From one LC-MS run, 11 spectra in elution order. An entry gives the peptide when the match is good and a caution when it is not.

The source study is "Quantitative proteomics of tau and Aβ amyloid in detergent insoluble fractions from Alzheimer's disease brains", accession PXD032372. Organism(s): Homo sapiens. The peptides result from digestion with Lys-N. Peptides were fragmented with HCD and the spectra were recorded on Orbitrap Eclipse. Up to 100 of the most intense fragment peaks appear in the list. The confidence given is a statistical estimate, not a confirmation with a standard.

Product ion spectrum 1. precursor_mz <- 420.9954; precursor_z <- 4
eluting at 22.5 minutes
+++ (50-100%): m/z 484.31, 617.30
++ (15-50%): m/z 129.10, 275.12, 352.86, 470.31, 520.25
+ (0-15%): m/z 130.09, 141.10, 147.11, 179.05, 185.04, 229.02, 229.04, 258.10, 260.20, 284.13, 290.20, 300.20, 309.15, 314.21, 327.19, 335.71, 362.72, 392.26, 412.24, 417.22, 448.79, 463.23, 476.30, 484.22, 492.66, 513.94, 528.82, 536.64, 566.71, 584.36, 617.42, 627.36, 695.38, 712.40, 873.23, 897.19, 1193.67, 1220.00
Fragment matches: 463.23: y(5) | 520.25: y(6) +G | 617.30: y(7) +P | 309.15: y(7)²⁺ | 335.71: b(6)²⁺ | 392.26: b(7)²⁺ +I | 448.79: b(8)²⁺ +L | 484.31: b(9)²⁺ +A
Call: KRASARILAPPGGRSSG
Probability correct: 90%
Monoisotopic mass: 1679.9543 Da; Error: -1.1 ppm; Matched intensity: 47%; Backbone bonds with an ion: 7 of 16; Protein's organism: Homo sapiens

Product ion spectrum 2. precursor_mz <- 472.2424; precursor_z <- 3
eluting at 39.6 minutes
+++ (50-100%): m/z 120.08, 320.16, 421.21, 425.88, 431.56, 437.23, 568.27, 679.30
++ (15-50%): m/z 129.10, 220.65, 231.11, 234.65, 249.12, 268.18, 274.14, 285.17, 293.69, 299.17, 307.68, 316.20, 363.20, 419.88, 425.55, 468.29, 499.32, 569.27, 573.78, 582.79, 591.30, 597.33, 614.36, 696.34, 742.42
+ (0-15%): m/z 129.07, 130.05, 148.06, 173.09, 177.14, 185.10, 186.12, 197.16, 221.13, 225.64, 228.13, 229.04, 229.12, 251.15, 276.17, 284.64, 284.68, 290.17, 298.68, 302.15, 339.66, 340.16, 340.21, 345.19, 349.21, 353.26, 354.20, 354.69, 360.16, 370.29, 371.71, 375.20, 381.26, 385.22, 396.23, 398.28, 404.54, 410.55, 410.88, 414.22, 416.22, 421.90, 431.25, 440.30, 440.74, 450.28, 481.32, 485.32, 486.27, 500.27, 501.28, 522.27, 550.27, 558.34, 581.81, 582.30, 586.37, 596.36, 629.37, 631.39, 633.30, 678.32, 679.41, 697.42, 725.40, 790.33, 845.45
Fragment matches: no ion series assigned
Call: unassigned

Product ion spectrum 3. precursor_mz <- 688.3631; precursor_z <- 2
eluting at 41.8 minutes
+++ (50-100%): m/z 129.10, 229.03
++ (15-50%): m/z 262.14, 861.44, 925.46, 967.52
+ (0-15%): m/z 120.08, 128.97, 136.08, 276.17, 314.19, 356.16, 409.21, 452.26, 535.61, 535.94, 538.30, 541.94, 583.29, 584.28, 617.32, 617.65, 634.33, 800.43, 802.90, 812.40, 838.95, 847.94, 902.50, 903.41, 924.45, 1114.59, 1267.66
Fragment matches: 262.14: y(2) +KD | 409.21: y(3) +F | 924.45: y(8) | 452.26: b(4) | 967.52: b(9) | 1114.59: b(10) +F | 120.08: imm F
Call: KSVHSLISDFKD
Probability correct: 85%
Monoisotopic mass: 1374.7143 Da; Error: -1.9 ppm; Matched intensity: 18%; Backbone bonds with an ion: 3 of 11; Protein's organism: Homo sapiens

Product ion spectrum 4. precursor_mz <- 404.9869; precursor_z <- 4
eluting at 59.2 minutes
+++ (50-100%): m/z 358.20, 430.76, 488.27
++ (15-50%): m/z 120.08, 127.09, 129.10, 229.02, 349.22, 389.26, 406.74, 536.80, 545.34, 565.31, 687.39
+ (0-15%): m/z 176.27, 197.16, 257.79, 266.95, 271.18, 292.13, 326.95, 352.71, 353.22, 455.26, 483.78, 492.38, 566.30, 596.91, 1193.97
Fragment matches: 352.71: y(5)²⁺ | 430.76: y(7)²⁺ +GV | 488.27: y(8)²⁺ +D | 536.80: y(9)²⁺ +P | 358.20: y(9)³⁺ | 565.31: y(10)²⁺ +G | 389.26: b(3) +KFL | 545.34: b(5) +VG | 687.39: y(5)-NH3 | 120.08: imm F
Call: KFLVGPDGVPLRRY
Probability correct: 90%
Monoisotopic mass: 1615.9198 Da; Error: -0.8 ppm; Matched intensity: 61%; Backbone bonds with an ion: 6 of 13; Protein's organism: Homo sapiens

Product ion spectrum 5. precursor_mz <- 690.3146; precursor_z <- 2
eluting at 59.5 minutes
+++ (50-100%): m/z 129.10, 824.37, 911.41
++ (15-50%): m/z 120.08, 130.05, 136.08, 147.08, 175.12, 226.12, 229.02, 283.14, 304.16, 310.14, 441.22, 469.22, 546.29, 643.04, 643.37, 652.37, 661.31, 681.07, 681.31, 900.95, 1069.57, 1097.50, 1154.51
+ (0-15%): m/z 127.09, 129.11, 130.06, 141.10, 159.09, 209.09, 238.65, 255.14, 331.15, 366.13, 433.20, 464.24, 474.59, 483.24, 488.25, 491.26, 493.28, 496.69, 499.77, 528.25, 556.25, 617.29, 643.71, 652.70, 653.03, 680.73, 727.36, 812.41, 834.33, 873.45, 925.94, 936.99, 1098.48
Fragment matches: 175.12: y(1) +R | 304.16: y(2) +E | 433.20: y(3) +E | 546.29: y(4) +I | 661.31: y(5) +D | 824.37: y(6) +Y | 911.41: y(7) +S | 1097.50: y(8) +W | 1154.51: y(9) +G | 226.12: b(2) +KN[-17.0265] | 283.14: b(3) +G | 469.22: b(4) +W | 556.25: b(5) +S | 834.33: b(7) +YD | 209.09: b(2)-NH3 | 255.14: a(3) | 441.22: a(4) | 528.25: a(5) | 681.31: parent-H2O²⁺ | 366.13: int SYD | 129.11: imm R | 136.08: imm Y | 159.09: imm W
Call: KN[-17.0265]GWSYDIEER
Probability correct: 75%

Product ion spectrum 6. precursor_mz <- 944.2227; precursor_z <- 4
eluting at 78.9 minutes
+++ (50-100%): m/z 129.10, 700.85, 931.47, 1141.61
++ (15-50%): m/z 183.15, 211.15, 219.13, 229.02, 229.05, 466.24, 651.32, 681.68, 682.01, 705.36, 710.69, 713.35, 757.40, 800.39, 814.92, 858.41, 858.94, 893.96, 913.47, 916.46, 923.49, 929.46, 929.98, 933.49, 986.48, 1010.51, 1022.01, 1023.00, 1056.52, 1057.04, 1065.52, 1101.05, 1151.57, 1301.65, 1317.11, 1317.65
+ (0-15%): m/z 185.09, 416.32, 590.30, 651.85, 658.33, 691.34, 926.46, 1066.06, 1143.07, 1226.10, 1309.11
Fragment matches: 219.13: y(2) +SL | 931.47: y(8) | 466.24: y(8)²⁺ | 1141.61: y(10) +PL | 1301.65: b(14) | 651.32: b(14)²⁺ | 700.85: b(15)²⁺ +V | 757.40: b(16)²⁺ +L | 814.92: b(17)²⁺ +N[+0.9840] | 893.96: b(19)²⁺ +SA | 929.46: b(20)²⁺ +A | 986.48: b(21)²⁺ +N | 1022.01: b(22)²⁺ +A | 681.68: b(22)³⁺ | 1065.52: b(23)²⁺ +S | 710.69: b(23)³⁺ | 1101.05: b(24)²⁺ +A | 1151.57: b(25)²⁺ +T | 1317.11: b(28)²⁺ +TTE | 913.47: y(8)-H2O | 211.15: b(2)-NH3 | 1056.52: b(23)-H2O²⁺ | 1143.07: b(25)-NH3²⁺ | 682.01: b(22)³⁺ iso1
Call: KVGGTKPAGGDFGEVLN[+0.9840]SAANASATTTEPLPEKTQESL
Probability correct: 85%
Monoisotopic mass: 3772.8643 Da; Error: -0.7 ppm; Matched intensity: 58%; Backbone bonds with an ion: 14 of 37; Protein's organism: Homo sapiens

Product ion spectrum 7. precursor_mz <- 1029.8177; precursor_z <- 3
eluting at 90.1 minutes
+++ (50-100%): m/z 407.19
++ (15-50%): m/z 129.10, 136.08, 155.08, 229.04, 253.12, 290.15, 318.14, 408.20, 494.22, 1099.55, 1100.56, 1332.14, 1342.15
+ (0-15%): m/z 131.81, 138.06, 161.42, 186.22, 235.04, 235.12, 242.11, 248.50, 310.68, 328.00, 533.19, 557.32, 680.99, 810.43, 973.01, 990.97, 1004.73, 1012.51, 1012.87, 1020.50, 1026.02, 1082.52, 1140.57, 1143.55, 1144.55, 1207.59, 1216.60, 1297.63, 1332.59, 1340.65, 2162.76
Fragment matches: 253.12: y(2) +YA | 407.19: y(4) +PG | 494.22: y(5) +S | 1342.15: y(27)²⁺ | 533.19: b(4) | 1099.55: b(10) | 1143.55: b(22)²⁺ | 1340.65: b(26)²⁺ | 1082.52: b(10)-NH3 | 990.97: b(19)-H2O²⁺ | 1332.14: b(26)-NH3²⁺ | 155.08: int PG | 235.12: int PH | 242.11: int SPG | 318.14: int PGY | 136.08: imm Y | 1100.56: b(10) iso1
Call: KC[+57.0215]DEPLVSGLPHVAFSSSSSISGSYSPGYA selected as M+1
Probability correct: 60%

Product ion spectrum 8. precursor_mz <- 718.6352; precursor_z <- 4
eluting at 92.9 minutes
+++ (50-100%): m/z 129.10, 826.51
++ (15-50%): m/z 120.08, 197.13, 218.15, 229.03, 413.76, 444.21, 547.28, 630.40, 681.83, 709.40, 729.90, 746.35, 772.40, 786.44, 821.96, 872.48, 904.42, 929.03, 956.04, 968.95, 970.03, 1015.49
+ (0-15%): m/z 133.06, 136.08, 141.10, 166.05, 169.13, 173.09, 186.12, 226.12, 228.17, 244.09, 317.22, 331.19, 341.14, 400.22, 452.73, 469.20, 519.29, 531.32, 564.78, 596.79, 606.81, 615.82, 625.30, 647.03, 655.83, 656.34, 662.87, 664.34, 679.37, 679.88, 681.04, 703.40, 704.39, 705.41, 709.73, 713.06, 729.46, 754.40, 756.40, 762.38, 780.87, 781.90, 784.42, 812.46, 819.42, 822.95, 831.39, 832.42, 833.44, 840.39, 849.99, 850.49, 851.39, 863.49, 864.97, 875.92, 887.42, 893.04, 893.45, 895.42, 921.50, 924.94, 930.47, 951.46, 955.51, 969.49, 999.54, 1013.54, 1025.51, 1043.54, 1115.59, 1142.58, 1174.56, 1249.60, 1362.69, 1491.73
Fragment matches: 218.15: y(2) +KA | 317.22: y(3) +V | 703.40: y(7) | 679.37: y(13)²⁺ | 729.90: y(14)²⁺ +T | 786.44: y(15)²⁺ +L | 821.96: y(16)²⁺ +A | 872.48: y(17)²⁺ +T | 929.03: y(18)²⁺ +L | 228.17: b(2) +KV | 400.22: b(3) +D[+57.0215] | 547.28: b(4) +F | 772.40: b(6) +PQ | 887.42: b(7) +D | 444.21: b(7)²⁺ | 1015.49: b(8) +Q | 564.78: b(9)²⁺ +L | 819.42: b(22)³⁺ | 1013.54: y(10)-H2O | 863.49: y(17)-H2O²⁺ | 754.40: b(6)-H2O | 606.81: b(10)-NH3²⁺ | 519.29: a(4) | 341.14: int PQD | 469.20: int PQDQ | 120.08: imm F | 679.88: y(13)²⁺ iso1
Call: KVD[+57.0215]FPQDQLTALTGRIQEAGTEVVKA
Probability correct: 45%
Competing matches: [+57.0215]-KVDFPQDQLTALTGRIQEAGTEVVKA 40%; K[+57.0215]VDFPQDQLTALTGRIQEAGTEVVKA 5%
The fragments leave the site open.
Protein's organism: Homo sapiens

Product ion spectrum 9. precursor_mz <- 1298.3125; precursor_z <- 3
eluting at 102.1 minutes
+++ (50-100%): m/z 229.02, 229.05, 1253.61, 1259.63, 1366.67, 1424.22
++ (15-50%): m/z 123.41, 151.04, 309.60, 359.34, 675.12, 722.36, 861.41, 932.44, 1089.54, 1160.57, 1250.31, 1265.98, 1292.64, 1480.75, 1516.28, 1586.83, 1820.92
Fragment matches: 722.36: y(9) | 1089.54: y(22)²⁺ | 1253.61: y(25)²⁺ +AEQ | 1366.67: y(27)²⁺ +LI | 1424.22: y(28)²⁺ +D | 1480.75: y(29)²⁺ +I | 1516.28: y(30)²⁺ +A | 861.41: b(7) | 932.44: b(8) +A | 1160.57: b(10) +ID | 1586.83: b(14)
Call: KEVNENFAIDLIAEQPVSEVETRVIAC[+57.0215]DGGGGALGHP selected as M+1
Probability correct: 60%

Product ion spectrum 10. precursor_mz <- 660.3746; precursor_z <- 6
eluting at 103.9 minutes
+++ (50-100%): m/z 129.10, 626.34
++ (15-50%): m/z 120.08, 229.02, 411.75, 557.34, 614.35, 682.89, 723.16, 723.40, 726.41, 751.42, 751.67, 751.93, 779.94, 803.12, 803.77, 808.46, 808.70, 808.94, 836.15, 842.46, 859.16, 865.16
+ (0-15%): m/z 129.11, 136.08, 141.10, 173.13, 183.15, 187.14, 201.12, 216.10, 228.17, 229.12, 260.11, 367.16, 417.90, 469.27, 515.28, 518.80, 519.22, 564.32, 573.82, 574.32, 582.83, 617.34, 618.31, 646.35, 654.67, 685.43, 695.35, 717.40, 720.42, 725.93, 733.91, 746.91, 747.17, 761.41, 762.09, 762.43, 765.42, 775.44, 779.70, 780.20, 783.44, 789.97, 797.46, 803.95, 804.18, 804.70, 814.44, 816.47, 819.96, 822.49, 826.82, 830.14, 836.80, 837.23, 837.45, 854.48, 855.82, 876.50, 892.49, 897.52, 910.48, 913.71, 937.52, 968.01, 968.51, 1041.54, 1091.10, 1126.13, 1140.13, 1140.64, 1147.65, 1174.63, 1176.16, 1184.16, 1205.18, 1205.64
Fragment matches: 557.34: y(5) | 685.43: y(6) +K | 822.49: y(7) +H | 411.75: y(7)²⁺ | 937.52: y(8) +N[+0.9840] | 469.27: y(8)²⁺ | 518.80: y(9)²⁺ +V | 582.83: y(10)²⁺ +Q | 626.34: y(11)²⁺ +S | 417.90: y(11)³⁺ | 682.89: y(12)²⁺ +I | 726.41: y(13)²⁺ +S | 228.17: b(2) +KV | 515.28: b(5) +TGE | 614.35: b(6) +V | 842.46: b(8) +LD | 876.50: b(16)²⁺ | 803.12: b(22)³⁺ | 836.15: b(23)³⁺ +V | 865.16: b(24)³⁺ +S | 573.82: y(10)-H2O²⁺ | 574.32: y(10)-NH3²⁺ | 617.34: y(11)-H2O²⁺ | 717.40: y(13)-H2O²⁺ | 129.11: imm R
Call: KVTGEVLDILTRLPESVERLTGVSISQVN[+0.9840]HKPLRTA
Probability correct: 90%
Monoisotopic mass: 3956.2059 Da; Error: -0.5 ppm; Matched intensity: 37%; Backbone bonds with an ion: 15 of 35; Protein's organism: Homo sapiens

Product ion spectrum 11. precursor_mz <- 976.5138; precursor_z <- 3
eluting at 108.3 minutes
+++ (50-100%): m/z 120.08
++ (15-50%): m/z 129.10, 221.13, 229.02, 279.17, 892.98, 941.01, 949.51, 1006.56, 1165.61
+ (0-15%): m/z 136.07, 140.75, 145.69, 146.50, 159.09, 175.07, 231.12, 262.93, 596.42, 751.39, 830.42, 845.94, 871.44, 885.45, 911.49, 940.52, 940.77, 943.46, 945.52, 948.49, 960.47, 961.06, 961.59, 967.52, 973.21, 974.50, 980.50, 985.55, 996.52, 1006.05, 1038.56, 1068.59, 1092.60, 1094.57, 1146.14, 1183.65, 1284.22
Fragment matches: 279.17: y(2) +FL | 596.42: b(5) | 1183.65: b(10) | 892.98: b(15)²⁺ | 949.51: b(16)²⁺ +I | 1006.05: b(17)²⁺ +I | 940.52: b(16)-H2O²⁺ | 941.01: b(16)-NH3²⁺ | 120.08: imm F | 1006.56: b(17)²⁺ iso1
Call: KIQLINNMLDKVNEMIIGGGM[+15.9949]AFTFL selected as M+1
Probability correct: 60%